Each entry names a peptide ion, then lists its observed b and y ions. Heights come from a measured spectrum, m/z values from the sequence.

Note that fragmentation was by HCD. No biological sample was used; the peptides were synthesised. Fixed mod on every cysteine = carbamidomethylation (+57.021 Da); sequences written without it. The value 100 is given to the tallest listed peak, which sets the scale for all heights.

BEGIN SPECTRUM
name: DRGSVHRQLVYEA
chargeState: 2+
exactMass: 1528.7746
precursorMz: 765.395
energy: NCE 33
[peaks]
    1258.654|7 = y11
    1015.532|4 = y8
    878.473|5 = y7
    720.871|26 = b12 2+
    707.881|100 = y12 2+
    656.349|6 = b11 2+
    652.316|6 = b6
    574.818|9 = b10 2+
    525.284|5 = b9 2+
    515.257|2 = b5
    508.270|4 = y8 2+
    468.742|5 = b8 2+
    416.189|2 = b4
    404.712|11 = b7 2+
    382.161|5 = y3
    272.135|8 = b2
    219.098|2 = y2
END SPECTRUM

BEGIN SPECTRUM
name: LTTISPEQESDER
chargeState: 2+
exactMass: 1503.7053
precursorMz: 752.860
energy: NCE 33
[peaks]
    1290.581|21 = y11
    1189.533|16 = y10
    1076.449|79 = y9
    989.417|100 = y8
    892.364|10 = y7
    763.322|15 = y6
    595.270|8 = y10 2+
    538.728|18 = y9 2+
    506.221|11 = y4
    495.212|21 = y8 2+
    304.162|35 = y2
    215.139|26 = b2
    175.119|55 = y1
END SPECTRUM

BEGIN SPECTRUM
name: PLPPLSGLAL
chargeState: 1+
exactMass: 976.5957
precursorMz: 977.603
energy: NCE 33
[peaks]
    846.508|3 = b9
    775.471|3 = b8
    767.466|100 = y8
    670.413|9 = y7
    662.387|2 = b7
    605.366|2 = b6
    573.361|1 = y6
    405.250|2 = b4
    308.197|15 = b3
    211.144|12 = b2
    203.139|1 = y2
END SPECTRUM

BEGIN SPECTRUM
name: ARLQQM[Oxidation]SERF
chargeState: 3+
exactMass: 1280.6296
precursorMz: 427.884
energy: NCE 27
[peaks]
    813.356|5 = y6
    744.382|1 = b6
    685.297|26 = y5
    605.803|2 = y9 2+
    597.347|31 = b5
    558.783|2 = b9 2+
    538.262|100 = y4
    527.753|1 = y8 2+
    471.211|1 = y7 2+
    469.288|54 = b4
    451.230|26 = y3
    416.211|5 = b7 2+
    407.182|1 = y6 2+
    372.695|6 = b6 2+
    343.152|4 = y5 2+
    341.230|13 = b3
    322.187|12 = y2
    299.177|15 = b5 2+
    269.635|2 = y4 2+
    235.148|12 = b4 2+
    228.146|13 = b2
    166.086|4 = y1
END SPECTRUM

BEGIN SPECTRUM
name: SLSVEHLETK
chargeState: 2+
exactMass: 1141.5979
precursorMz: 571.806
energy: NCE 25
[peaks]
    996.500|13 = b9
    942.489|96 = y8
    895.452|37 = b8
    855.457|17 = y7
    766.409|7 = b7
    756.389|80 = y6
    627.346|23 = y5
    528.290|23 = y9 2+
    490.287|7 = y4
    471.748|100 = y8 2+
    428.232|11 = y7 2+
    387.224|6 = b4
    377.203|11 = y3
    288.155|36 = b3
    248.160|58 = y2
    201.123|58 = b2
    147.113|47 = y1
END SPECTRUM

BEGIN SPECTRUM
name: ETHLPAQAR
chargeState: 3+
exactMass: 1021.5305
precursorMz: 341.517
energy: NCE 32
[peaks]
    542.305|19 = y5
    481.241|6 = b4
    445.252|32 = y4
    374.215|48 = y3
    368.156|26 = b3
    246.156|55 = y2
    175.119|100 = y1
END SPECTRUM

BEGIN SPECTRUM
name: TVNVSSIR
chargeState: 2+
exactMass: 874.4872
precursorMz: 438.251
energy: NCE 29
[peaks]
    774.447|2 = y7
    675.378|100 = y6
    561.336|14 = y5
    462.267|25 = y4
    414.235|1 = b4
    375.235|4 = y3
    315.166|8 = b3
    288.203|1 = y2
    201.123|18 = b2
    175.119|5 = y1
END SPECTRUM

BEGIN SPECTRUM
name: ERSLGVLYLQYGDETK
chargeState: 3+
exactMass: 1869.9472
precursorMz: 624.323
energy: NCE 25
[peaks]
    1229.605|4 = y10
    1159.647|11 = b10
    1116.521|23 = y9
    1031.588|26 = b9
    953.457|46 = y8
    918.504|100 = b8
    840.373|72 = y7
    755.441|98 = b7
    712.315|88 = y6
    661.859|6 = b11 2+
    642.357|44 = b6
    615.306|9 = y10 2+
    580.327|7 = b10 2+
    558.764|10 = y9 2+
    549.251|50 = y5
    543.289|4 = b5
    516.298|18 = b9 2+
    492.230|6 = y4
    477.232|17 = y8 2+
    459.756|38 = b8 2+
    420.690|6 = y7 2+
    378.224|16 = b7 2+
    377.203|2 = y3
    356.661|2 = y6 2+
    321.682|2 = b6 2+
    248.160|9 = y2
    147.113|4 = y1
END SPECTRUM

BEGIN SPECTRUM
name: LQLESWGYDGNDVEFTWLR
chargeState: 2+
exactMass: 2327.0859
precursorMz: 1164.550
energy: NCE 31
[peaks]
    1571.713|52 = y13
    1351.628|36 = y11
    1236.601|48 = y10
    950.509|31 = y7
    851.441|10 = y6
    722.398|28 = y5
    575.330|11 = y4
    484.277|9 = b4
    474.282|22 = y3
    355.234|31 = b3
    288.203|10 = y2
    242.150|100 = b2
    175.119|9 = y1
END SPECTRUM

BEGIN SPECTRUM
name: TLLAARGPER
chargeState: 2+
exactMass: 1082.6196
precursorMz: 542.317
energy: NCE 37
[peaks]
    909.515|39 = b9
    869.495|10 = y8
    780.473|2 = b8
    756.411|9 = y7
    685.374|4 = y6
    683.420|4 = b7
    626.398|10 = b6
    614.337|1 = y5
    491.793|16 = y9 2+
    470.297|2 = b5
    458.236|44 = y4
    435.251|21 = y8 2+
    401.214|8 = y3
    399.260|7 = b4
    378.709|8 = y7 2+
    343.191|4 = y6 2+
    328.223|21 = b3
    307.672|3 = y5 2+
    215.139|99 = b2
    175.119|100 = y1
END SPECTRUM

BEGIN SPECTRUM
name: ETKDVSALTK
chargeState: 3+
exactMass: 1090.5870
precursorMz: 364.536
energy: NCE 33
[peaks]
    733.409|4 = y7
    573.288|3 = b5
    519.314|23 = y5
    474.219|7 = b4
    432.282|39 = y4
    361.245|44 = y3
    359.193|3 = b3
    248.160|100 = y2
    181.126|3 = y3 2+
    147.113|72 = y1
END SPECTRUM

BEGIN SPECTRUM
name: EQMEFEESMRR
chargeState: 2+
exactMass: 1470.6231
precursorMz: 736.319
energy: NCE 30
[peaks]
    1297.519|33 = b10
    1214.529|7 = y9
    1083.489|11 = y8
    954.446|18 = y7
    807.378|7 = y6
    678.335|24 = y5
    671.798|100 = y10 2+
    607.768|28 = y9 2+
    549.293|20 = y4
    542.248|5 = y8 2+
    477.727|58 = y7 2+
    462.261|4 = y3
    389.149|11 = b3
    339.671|5 = y5 2+
    258.108|49 = b2
    175.119|53 = y1
END SPECTRUM